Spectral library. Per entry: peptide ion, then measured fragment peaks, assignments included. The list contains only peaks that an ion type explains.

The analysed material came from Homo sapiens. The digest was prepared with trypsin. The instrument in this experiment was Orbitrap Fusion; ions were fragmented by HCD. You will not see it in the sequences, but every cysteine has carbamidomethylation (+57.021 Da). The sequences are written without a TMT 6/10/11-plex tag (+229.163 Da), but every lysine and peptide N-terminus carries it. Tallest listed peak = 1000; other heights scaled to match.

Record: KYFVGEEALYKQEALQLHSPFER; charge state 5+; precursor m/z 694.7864
110.071/462 (Imm-H)
136.075/140 (Imm-Y)
175.119/316 (y1)
230.170/356 (cleaved tag)
377.685/136 (y6-H2O(2+))
386.690/117 (y6(2+))
449.283/102 (b3(2+))
498.819/164 (b4(2+))
548.282/652 (y4)
591.849/191 (b6(2+))
635.315/1000 (y5)
656.371/387 (b7(2+))
672.733/274 (b11(3+))
691.185/101 (precursor-H2O(5+))
691.387/415 (precursor-NH3(5+))
691.585/420 (precursor-NH3(5+) 13C)
691.790/266 (precursor-NH3(5+) 13C2)
691.890/647 (b8(2+))
691.988/202 (precursor-NH3(5+) 13C3)
715.419/115 (b12(3+))
748.434/448 (b9(2+))
758.431/558 (b13(3+))
772.373/588 (y6)
782.110/780 (b14(3+))
819.805/474 (b15(3+))
829.957/256 (b10(2+))
862.492/461 (b16(3+))
885.456/335 (y7)
900.185/98 (b17(3+))
1013.521/136 (y8)
1229.200/97 (b15(2+))
1293.234/97 (b16(2+))
Probability correct: 99%

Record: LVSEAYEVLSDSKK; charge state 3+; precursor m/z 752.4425
136.076/284 (Imm-Y)
230.170/1000 (cleaved tag)
315.258/156 (a1)
343.254/428 (b1)
376.276/500 (y1)
410.786/758 (y3(2+))
442.324/226 (b2)
468.301/89 (y4(2+))
511.817/126 (y5(2+))
529.355/78 (b3)
568.359/196 (y6(2+))
617.892/158 (y7(2+))
658.396/245 (b4)
682.413/96 (y8(2+))
729.437/396 (b5)
746.445/224 (precursor-H2O(3+))
763.948/81 (y9(2+))
799.465/237 (y10(2+))
820.568/222 (y3)
892.500/228 (b6)
907.501/321 (y12(2+))
935.593/161 (y4)
957.035/287 (y13(2+))
1021.539/463 (b7)
1120.606/231 (b8)
1135.716/193 (y6)
1233.685/108 (b9)
1234.779/84 (y7)
1435.752/209 (b11)
1526.869/83 (y9)
Probability correct: 99%

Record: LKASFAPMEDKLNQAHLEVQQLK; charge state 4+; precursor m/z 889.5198
110.071/281 (Imm-H)
230.170/371 (cleaved tag)
343.254/98 (b1)
376.276/598 (y1)
429.795/97 (b4(2+))
489.362/454 (y2)
503.329/220 (b5(2+))
538.848/504 (b6(2+))
612.370/167 (y8(2+))
617.419/601 (y3)
669.742/91 (y13(3+))
728.452/195 (y4-NH3)
745.479/763 (y4)
754.436/286 (b14(3+))
774.930/141 (b10(2+))
778.116/474 (b15(3+))
823.803/983 (b16(3+))
827.132/108 (y17(3+))
844.546/626 (y5)
861.497/480 (b17(3+))
885.016/254 (precursor-H2O(4+))
885.267/678 (precursor-NH3(4+))
885.515/988 (precursor-NH3(4+) 13C)
904.511/1000 (b18(3+))
937.535/429 (b19(3+))
953.552/94 (b11(2+))
973.589/816 (y6)
980.221/345 (b20(3+))
1004.111/115 (y13(2+))
1005.654/84 (b5)
1022.907/101 (b21(3+))
1023.242/253 (b21(3+) 13C)
1060.603/86 (b22(3+))
1067.125/118 (b13(2+))
1067.624/175 (b13(2+) 13C)
1071.615/82 (y22(3+))
1076.693/221 (b6)
1086.673/560 (y7)
1131.150/312 (b14(2+))
1166.671/513 (b15(2+))
1223.732/160 (y8)
1235.198/138 (b16(2+))
1240.194/252 (y17(2+))
1548.864/111 (b10)
Probability correct: 99%